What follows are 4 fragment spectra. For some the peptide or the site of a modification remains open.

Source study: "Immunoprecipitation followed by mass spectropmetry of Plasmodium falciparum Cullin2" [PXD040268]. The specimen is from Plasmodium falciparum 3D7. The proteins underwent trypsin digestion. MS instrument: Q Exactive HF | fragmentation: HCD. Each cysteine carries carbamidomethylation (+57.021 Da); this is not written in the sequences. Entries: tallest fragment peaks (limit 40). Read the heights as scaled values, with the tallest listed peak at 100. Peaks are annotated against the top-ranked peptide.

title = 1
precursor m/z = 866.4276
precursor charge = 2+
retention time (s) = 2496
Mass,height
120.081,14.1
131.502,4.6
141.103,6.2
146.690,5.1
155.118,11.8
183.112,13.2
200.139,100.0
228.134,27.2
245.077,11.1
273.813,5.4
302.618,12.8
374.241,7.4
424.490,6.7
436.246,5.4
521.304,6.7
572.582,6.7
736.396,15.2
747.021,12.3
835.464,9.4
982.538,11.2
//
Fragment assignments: a2 at 200.139, b2 at 228.134, y6 at 736.396, imm(F) at 120.081, y8 at 982.538, DE internal at 245.077, y7 at 835.464, y3 at 374.241, y4 at 521.304
Call: NIMDEFFVNTFNIK
Certainty: 90%
Mass error: +4.0 ppm
Bonds covered: 6 of 13
Observed mass: 1730.841 Da

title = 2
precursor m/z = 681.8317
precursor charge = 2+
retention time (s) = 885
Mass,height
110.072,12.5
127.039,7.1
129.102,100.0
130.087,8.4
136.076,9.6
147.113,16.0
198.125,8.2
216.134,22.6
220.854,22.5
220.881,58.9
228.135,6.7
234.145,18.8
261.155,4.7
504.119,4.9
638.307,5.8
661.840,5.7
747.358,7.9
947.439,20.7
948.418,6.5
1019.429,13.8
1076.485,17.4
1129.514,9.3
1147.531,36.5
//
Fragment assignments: none made
Call: none found
Observed mass: 1361.649 Da

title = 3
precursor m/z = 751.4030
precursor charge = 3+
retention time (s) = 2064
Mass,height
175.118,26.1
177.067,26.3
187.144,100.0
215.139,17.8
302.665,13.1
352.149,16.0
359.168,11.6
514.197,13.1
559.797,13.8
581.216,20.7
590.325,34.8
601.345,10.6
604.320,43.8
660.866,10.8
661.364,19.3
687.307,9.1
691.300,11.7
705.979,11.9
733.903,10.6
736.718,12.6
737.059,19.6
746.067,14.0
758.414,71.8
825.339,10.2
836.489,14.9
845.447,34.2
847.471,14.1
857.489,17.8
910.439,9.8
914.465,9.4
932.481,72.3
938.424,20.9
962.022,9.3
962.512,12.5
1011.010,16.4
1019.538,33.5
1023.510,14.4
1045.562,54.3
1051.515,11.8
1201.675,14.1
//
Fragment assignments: none made
Call: unknown
Observed mass: 2251.187 Da

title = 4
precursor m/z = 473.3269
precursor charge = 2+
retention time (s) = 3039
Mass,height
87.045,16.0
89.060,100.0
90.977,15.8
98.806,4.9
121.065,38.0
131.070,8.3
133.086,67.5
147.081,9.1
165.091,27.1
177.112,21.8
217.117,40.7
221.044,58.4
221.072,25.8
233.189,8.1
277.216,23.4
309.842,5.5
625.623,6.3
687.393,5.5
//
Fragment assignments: none made
Call: not identified
Observed mass: 944.639 Da